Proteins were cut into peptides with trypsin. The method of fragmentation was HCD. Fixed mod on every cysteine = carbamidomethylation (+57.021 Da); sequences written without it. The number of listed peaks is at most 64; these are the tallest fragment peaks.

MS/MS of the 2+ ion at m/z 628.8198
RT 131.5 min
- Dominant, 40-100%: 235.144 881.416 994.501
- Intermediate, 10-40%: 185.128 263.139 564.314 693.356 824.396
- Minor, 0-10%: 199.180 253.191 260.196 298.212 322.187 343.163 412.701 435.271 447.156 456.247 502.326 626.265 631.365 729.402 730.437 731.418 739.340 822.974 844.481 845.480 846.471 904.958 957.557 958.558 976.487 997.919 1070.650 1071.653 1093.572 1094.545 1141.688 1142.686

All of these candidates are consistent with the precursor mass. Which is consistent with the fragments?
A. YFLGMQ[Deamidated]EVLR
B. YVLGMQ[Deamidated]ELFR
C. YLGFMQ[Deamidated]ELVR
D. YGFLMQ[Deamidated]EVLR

The peptide is YVLGMQ[Deamidated]ELFR (B). The matched b and y ions number 1 for A, 10 for B, 1 for C and 1 for D.

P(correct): 99%
Peak labels: 322.19 y2 | 435.27 y3 | 564.31 y4 | 693.36 y5 | 824.40 y6 | 412.70 y6++ | 881.42 y7 | 994.50 y8 | 1093.57 y9 | 263.14 b2 | 976.49 y8-H2O | 235.14 a2 | 447.16 GMQ[Deamidated]E internal